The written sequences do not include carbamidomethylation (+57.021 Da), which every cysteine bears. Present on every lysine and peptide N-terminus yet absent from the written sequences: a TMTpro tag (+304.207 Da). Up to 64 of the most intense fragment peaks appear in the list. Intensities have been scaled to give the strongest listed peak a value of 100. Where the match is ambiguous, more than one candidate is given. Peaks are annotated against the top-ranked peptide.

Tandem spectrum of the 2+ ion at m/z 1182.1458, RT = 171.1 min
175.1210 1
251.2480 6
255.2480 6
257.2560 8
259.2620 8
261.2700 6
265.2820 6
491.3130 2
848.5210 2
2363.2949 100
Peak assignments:
- y1 +R, 175.1210
- b2 +SV, 491.3130
- b5 +PFL, 848.5210
- prec, 2363.2949
Call: SVPFLPLLGGCVDDTILSR
Estimated probability: 0.60
Competing matches: none of these, 0.40

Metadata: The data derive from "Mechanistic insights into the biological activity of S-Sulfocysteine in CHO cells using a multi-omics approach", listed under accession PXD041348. The sample was sourced from Cricetulus griseus. The study examines how S-sulfocysteine, a cysteine derivative used in feeds, is taken up and metabolized by antibody-producing CHO-K1 GS cells during a fed-batch process. Cells fed cysteine or S-sulfocysteine were sampled over culture days for metabolomics and TMT-based proteomics. These runs are high-pH fractions of one TMT-multiplexed day-10 proteome sample. Sample conditions: run type: fraction series; strain: CHO-K1 GS; material: cells; extract: tryptic peptides, high pH reversed-phase fraction; fraction: fraction 4. The enzyme used for digestion was trypsin. The spectra were recorded on timsTOF Pro.